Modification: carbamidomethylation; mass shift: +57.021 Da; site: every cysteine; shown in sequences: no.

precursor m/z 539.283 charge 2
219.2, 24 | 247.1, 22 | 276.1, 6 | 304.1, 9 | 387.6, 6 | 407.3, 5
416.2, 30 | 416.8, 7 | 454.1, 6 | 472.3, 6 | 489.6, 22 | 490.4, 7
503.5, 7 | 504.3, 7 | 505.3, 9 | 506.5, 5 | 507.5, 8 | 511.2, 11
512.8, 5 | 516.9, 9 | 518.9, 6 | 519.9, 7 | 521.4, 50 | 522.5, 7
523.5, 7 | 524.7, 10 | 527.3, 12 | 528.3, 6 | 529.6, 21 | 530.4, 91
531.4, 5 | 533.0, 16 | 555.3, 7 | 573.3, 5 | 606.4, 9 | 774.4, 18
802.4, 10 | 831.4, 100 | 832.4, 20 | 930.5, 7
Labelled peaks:
a2: 219.2
b2: 247.1
b3: 304.1
y8(2+): 416.2
b5: 472.3
y9(2+): 489.6
y4: 505.3
p-H2O(2+): 530.4
b6-H2O: 555.3
b6: 573.3
y5: 606.4
y7: 774.4
b8: 802.4
y8: 831.4
y8 M+1: 832.4
b9: 930.5
Sequences that fit: {"VFGPATTQKE": "99%"}
Mods: none
Matched intensity: 62%
Bonds covered: 7 of 9
Neutral mass: 1076.551 Da
Cleavage: one end was not made by the enzyme

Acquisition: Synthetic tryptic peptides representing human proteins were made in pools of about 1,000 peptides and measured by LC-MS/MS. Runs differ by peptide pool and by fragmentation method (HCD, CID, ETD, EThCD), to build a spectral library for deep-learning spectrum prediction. Experimental condition: run type: standard; material: synthetic tryptic peptide pool. The mass spectrometer used was Orbitrap Fusion ETD, with CID as the fragmentation method. MS2 resolution: low (0.5 m/z tolerance). Source: synthetic peptides.